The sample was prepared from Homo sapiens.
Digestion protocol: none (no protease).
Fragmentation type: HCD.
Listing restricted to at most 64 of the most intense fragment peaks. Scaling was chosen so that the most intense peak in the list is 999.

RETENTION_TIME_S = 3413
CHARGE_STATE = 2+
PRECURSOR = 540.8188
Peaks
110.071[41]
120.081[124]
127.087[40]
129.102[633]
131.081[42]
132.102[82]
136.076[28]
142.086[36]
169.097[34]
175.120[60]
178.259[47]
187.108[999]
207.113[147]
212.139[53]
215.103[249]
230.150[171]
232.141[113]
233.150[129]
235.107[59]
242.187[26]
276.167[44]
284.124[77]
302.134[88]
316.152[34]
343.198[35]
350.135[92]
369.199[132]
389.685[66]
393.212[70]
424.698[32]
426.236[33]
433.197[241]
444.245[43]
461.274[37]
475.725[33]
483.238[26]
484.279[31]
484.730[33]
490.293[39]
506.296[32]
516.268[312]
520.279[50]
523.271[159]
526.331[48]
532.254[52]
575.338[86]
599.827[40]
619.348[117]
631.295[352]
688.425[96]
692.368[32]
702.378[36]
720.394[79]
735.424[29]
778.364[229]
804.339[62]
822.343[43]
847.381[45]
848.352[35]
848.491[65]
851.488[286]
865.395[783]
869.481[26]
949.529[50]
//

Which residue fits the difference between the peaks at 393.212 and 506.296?
The match is leucine or isoleucine (L/I): gap 113.084, residue mass 113.084.

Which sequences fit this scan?
TKYLKDVTL
Estimated probability: 99%

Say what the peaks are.
132.102 is y1 | 136.076 is immonium Y | 212.139 is b2-H2O | 230.150 is b2 | 233.150 is y2 | 393.212 is b3 | 490.293 is y8²⁺ | 506.296 is b4 | 575.338 is y5 | 688.425 is y6 | 848.491 is b7 | 851.488 is y7 | 949.529 is b8
Another precursor seems to contribute: DVSFDFHGR [z=2] - 175.120 is y1 | 215.103 is b2 | 232.141 is y2 | 302.134 is b3 | 369.199 is y3 | 516.268 is y4 | 631.295 is y5 | 778.364 is y6 | 848.352 is b7 | 865.395 is y7